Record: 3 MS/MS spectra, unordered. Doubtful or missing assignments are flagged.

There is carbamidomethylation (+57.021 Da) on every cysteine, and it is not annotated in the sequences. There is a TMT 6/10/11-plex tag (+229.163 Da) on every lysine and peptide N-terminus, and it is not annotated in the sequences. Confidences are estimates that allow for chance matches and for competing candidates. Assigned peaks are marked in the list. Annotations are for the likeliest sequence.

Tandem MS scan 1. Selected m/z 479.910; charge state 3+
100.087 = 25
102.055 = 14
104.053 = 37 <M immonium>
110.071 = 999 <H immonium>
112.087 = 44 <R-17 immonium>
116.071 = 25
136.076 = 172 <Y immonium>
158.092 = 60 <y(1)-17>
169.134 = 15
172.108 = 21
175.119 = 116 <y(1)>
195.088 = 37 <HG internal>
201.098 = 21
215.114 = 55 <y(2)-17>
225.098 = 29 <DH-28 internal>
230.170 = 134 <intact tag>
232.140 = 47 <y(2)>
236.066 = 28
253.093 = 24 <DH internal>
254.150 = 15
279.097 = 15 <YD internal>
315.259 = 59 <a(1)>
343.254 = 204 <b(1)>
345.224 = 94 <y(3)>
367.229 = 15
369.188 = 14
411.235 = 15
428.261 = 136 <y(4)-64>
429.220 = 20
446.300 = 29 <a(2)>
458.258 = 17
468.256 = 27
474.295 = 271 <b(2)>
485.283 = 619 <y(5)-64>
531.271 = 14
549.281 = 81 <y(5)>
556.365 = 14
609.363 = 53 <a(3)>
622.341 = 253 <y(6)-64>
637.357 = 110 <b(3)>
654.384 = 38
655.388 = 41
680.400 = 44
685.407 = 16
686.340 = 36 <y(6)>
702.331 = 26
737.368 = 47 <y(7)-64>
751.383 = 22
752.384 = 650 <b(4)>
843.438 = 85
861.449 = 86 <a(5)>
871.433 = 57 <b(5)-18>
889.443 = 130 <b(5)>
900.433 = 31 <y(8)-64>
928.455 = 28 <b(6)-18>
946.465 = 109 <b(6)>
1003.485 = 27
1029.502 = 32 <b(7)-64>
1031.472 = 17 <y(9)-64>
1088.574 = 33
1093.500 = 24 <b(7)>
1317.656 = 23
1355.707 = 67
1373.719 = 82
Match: LMYDHGM[Oxidation]IGR (very high)

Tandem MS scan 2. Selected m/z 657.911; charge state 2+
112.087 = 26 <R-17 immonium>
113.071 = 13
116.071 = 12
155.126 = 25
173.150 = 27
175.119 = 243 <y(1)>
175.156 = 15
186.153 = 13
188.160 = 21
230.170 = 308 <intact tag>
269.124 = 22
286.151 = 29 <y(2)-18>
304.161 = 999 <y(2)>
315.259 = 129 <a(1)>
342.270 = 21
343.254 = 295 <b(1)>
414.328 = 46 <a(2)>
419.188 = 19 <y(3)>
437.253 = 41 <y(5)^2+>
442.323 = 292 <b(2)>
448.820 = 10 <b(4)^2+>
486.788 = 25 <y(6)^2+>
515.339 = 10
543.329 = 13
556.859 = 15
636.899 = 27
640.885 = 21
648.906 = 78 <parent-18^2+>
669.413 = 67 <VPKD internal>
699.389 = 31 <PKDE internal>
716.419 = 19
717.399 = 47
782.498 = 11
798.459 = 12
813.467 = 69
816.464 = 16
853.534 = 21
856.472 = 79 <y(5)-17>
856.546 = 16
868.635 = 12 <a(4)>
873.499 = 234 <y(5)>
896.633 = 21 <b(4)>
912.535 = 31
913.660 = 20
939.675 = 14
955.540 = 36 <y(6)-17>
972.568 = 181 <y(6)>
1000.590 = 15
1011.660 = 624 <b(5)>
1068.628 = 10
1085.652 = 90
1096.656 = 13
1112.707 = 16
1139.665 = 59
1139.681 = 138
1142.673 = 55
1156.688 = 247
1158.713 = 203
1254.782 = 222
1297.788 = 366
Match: IVPKDER (low); LVPKDER (low)
These differ only by I and L, which have the same mass.

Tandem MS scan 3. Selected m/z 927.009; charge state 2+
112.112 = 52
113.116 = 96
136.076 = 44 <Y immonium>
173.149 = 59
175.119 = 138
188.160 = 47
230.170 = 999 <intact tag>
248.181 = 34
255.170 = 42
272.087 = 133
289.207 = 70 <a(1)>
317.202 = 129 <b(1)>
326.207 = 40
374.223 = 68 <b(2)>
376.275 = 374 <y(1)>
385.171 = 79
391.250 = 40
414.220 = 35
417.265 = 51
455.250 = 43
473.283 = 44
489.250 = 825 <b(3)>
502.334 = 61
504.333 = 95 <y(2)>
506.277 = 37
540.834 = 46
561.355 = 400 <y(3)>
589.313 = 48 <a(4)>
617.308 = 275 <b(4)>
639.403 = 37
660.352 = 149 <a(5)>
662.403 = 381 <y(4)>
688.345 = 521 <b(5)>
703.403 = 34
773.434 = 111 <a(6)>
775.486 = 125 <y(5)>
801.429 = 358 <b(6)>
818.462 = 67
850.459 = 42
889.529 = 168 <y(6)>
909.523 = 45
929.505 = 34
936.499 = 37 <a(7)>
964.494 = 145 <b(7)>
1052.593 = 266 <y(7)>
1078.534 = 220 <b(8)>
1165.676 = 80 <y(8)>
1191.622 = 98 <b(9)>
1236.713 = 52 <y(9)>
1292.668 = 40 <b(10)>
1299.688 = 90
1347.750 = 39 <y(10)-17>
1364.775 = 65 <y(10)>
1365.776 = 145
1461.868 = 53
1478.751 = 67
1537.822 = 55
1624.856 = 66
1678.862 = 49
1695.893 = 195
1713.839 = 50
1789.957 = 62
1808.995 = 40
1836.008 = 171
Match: SGDQAIYNITGQK (very high)

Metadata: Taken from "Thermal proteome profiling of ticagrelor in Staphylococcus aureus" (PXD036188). Sample: Staphylococcus aureus. Two-dimensional thermal proteome profiling (temperature and ticagrelor concentration) was used to find proteins whose stability or abundance changes when Staphylococcus aureus lysate or live cells are exposed to the antiplatelet drug ticagrelor. This was part of a study of drug combinations in Gram-positive bacteria, where ticagrelor synergised with cationic antibiotics. Peptides were produced with trypsin as the protease. Instrument = Q Exactive.